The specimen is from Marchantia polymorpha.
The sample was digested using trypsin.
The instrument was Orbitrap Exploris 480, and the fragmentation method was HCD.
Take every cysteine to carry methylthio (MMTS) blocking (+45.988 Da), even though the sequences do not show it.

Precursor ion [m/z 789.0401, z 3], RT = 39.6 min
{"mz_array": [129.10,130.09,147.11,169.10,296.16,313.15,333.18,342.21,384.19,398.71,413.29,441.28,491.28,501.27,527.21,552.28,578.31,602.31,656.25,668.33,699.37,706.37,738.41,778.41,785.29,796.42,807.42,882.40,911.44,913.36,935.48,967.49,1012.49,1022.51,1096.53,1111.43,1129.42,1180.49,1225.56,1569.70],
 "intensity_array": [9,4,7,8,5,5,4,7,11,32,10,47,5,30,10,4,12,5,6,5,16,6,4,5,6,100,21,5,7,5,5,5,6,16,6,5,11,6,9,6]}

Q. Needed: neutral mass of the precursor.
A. Neutral mass = 3 × (m/z − 1.00728) = 2364.098 Da.

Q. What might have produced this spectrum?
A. KAAAVPAENDEEQTDPPTPAGEK (99%)

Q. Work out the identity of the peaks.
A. 796.42 is y8, 441.28 is b5, 398.71 is y8²⁺, 501.27 is y5, 699.37 is y7, 527.21 is internal PAEND, 413.29 is a5, 129.10 is y1-H2O, 1225.56 is b12, 169.10 is internal PA, 911.44 is y9, 342.21 is b4, 147.11 is y1, 1096.53 is b11, 1569.70 is b15, 1012.49 is y10, 656.25 is internal PAENDE, 967.49 is b10, 602.31 is y6, 778.41 is y8-H2O, 296.16 is internal PPT, 333.18 is y3, 130.09 is y1-NH3, 738.41 is b8

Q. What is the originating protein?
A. valine--tRNA ligase (AXG93_1390s1080, A0A176W9S8), residues 70 to 92.

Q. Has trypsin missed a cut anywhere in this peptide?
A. The peptide has 1, after K1.

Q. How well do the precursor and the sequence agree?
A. The error is -4.1 ppm relative to the theoretical m/z of 789.0433.